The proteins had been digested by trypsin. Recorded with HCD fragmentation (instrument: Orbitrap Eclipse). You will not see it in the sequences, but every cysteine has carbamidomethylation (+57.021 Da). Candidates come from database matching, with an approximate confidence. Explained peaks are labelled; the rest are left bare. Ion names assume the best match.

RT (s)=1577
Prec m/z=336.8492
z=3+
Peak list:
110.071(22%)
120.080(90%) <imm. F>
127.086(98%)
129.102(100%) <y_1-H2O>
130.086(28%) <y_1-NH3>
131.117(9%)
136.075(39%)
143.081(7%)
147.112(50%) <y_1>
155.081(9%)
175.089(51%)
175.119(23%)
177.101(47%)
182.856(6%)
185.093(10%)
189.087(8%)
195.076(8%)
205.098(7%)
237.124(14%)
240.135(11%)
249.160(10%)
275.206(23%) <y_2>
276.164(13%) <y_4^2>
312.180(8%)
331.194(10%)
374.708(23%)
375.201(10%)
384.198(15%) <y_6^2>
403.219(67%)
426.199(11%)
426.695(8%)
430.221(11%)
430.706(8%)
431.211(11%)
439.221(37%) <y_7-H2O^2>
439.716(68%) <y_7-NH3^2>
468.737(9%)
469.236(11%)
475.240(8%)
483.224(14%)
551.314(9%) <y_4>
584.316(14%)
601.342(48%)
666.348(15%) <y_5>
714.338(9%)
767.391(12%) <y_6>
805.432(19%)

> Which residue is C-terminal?
K, that is, lysine.

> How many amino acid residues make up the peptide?
Number of residues: 8.

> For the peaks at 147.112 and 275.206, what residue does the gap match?
Difference 128.094, in line with lysine (K) (residue mass 128.095).

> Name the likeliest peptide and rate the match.
IQTDFEKK 0.98

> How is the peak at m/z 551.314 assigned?
The peak at m/z 551.314 belongs to y_4, i.e. the last 4 residues (FEKK), charge 1+.

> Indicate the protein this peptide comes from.
Splicing factor 3A subunit 3 (Sf3a3, G3HE04), residues 213 to 220.